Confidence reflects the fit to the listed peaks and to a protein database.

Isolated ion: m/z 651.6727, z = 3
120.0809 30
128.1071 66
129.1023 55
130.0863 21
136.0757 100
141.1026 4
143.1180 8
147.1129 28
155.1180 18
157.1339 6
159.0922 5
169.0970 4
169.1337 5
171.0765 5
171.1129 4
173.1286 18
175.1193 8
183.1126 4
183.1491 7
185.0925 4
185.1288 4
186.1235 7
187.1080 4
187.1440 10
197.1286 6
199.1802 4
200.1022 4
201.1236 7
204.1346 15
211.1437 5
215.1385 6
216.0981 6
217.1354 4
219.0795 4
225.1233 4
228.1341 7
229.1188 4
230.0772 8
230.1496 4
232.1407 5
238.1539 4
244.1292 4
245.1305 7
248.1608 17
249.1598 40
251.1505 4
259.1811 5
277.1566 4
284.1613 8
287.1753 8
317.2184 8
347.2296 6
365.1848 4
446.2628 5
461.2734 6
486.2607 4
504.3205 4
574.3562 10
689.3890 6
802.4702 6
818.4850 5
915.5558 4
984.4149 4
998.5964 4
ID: YIDNNTGLM[Oxidation]ILDKELGK
Estimated confidence: almost certain, 99%
Elemental formula: C85H141N21O29S; Mass error: +1.9 ppm; Matched intensity: 46%; Bonds covered: 9 of 16; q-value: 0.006; Species: Treponema denticola
Annotated peaks: 129.1023 = y1-H2O, 130.0863 = y1-NH3, 136.0757 = imm Y, 147.1129 = y1, 186.1235 = y2-H2O, 187.1080 = y2-NH3, 204.1346 = y2, 249.1598 = a2, 277.1566 = b2, 317.2184 = y3, 446.2628 = y4, 486.2607 = internal LDKE, 574.3562 = y5, 689.3890 = y6, 802.4702 = y7, 915.5558 = y8, 998.5964 = y9-CH4SO

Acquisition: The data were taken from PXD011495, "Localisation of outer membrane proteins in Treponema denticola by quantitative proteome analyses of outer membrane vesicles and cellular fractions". The sample originates from Treponema denticola ATCC 35405. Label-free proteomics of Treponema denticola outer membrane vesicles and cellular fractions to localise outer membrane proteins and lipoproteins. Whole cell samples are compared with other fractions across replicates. Sample details: strain: ATCC 35405. The protein sample was treated with trypsin for digestion. Spectra from Q Exactive.